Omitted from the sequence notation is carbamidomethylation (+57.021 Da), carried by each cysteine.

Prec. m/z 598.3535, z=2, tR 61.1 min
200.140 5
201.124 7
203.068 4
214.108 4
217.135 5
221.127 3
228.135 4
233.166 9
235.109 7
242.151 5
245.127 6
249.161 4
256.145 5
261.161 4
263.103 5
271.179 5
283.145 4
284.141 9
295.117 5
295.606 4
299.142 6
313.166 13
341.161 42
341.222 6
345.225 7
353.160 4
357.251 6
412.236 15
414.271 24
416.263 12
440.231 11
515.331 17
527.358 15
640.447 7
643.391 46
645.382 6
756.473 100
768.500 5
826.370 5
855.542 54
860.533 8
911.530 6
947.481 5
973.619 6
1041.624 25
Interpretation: GPWVLQVAGLR [99%]
Elemental formula: C56H90N16O13
Calculated monoisotopic mass: 1194.6873 Da
Intensity explained: 67%
Measured neutral mass: 1194.692 Da
Peak labels: int QV-CO (200.140); int QV (228.135); int LQ (242.151); int PW-CO (256.145); y2-NH3+ (271.179); int PW (284.141); a3+ (313.166); b3+ (341.161); y3+ (345.225); a4+ (412.236); y4+ (416.263); b4+ (440.231); y5+ (515.331); y6+ (643.391); y7+ (756.473); y8+ (855.542); y9+ (1041.624)

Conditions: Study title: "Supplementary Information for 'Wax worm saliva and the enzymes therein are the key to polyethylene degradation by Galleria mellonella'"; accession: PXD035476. The sample originates from Galleria mellonella. Experimental condition: material: saliva; time: larva; medium: beeswax. Digestion of the proteins employed trypsin. Mass spectrometer used: Q Exactive HF.